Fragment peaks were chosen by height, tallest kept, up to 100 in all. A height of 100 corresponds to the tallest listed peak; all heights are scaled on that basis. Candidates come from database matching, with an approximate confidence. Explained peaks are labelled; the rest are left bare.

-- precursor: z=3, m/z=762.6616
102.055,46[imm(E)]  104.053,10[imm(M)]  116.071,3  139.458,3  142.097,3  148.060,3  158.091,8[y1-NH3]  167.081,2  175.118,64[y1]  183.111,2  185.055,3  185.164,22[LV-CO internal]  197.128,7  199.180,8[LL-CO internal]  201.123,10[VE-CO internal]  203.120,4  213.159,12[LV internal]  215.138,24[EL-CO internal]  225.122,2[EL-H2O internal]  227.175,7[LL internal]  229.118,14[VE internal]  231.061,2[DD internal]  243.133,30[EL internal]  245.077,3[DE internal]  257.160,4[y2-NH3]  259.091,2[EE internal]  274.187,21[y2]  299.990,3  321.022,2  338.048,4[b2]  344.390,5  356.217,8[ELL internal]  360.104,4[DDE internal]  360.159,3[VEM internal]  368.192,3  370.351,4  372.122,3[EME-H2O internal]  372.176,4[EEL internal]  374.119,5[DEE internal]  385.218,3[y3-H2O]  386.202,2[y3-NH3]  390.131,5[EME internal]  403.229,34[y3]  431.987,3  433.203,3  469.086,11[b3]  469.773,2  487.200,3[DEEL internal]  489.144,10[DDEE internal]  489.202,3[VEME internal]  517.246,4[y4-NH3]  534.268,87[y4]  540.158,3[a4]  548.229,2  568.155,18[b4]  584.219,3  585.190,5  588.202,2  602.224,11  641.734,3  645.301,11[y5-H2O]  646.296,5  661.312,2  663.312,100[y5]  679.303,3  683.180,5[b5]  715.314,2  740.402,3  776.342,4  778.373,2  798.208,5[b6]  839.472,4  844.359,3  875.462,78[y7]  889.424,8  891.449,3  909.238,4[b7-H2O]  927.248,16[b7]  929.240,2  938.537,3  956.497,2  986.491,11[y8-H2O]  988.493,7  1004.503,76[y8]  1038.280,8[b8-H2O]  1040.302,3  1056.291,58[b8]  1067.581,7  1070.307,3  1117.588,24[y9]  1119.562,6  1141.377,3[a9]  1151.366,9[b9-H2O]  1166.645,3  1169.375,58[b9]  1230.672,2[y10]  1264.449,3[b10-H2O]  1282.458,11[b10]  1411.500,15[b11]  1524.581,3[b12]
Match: C(cys)DMVDDEELLELVEMEVR [85%]; alternatively something else [15%]
Mods: cysteinylation on C1 | Precursor mass error: +2.5 ppm | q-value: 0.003 | From protein: Elongation factor Tu (tufA, P0A6N3) | Position in protein: 138-155 | Measured neutral mass: 2284.963 Da

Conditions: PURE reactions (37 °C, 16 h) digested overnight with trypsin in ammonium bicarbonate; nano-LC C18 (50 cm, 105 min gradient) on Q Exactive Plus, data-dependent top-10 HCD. The sample: material: cell-free expression reaction (PURE system); time: 16 h at 37 °C; extract: tryptic digest. Proteolytic enzyme: trypsin.